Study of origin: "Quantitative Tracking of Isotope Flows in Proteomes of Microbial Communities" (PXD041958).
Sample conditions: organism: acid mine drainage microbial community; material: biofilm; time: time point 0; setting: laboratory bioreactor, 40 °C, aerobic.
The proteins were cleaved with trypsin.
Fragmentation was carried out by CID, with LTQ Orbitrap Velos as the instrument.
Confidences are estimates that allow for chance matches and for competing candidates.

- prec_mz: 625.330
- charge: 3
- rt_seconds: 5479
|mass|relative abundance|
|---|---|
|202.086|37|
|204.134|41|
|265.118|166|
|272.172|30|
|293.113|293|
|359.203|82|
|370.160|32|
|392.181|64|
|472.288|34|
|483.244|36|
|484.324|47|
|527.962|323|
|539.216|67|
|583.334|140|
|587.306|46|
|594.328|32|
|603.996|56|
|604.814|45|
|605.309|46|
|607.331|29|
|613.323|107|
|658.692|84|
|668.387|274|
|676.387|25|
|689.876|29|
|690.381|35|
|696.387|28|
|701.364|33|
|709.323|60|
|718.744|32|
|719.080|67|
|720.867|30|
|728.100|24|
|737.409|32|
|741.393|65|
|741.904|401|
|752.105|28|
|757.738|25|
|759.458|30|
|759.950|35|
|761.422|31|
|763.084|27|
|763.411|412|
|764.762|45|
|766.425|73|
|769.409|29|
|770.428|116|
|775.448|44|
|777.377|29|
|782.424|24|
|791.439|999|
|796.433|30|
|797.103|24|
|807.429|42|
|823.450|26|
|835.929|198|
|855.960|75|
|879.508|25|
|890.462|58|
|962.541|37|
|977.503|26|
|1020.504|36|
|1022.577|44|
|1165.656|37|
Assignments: 791.439 = y14^2+, 741.904 = y13^2+, 527.962 = y14^3+, 293.113 = b2, 668.387 = y12^2+, 835.929 = b14^2+, 265.118 = a2, 583.334 = y10^2+, 855.960 = y15^2+, 539.216 = b4, 741.393 = y6, 392.181 = b3, 709.323 = b6, 603.996 = precursor-CH4SO^3+, 204.134 = y2, 1165.656 = y10, 1020.504 = b9, 594.328 = y5, 769.409 = b13-H2O^2+
Sequence: YQ(+0.98)VM(+15.99)GIPTLIFFKDGK
Confidence: 0.99
Molecular formula: C89H136N18O24S
Theoretical neutral mass: 1872.9696 Da
Matched intensity: 60%
Order not fixed by the main ion series: G5-I6, P7-L9, F12-D14, G15-K16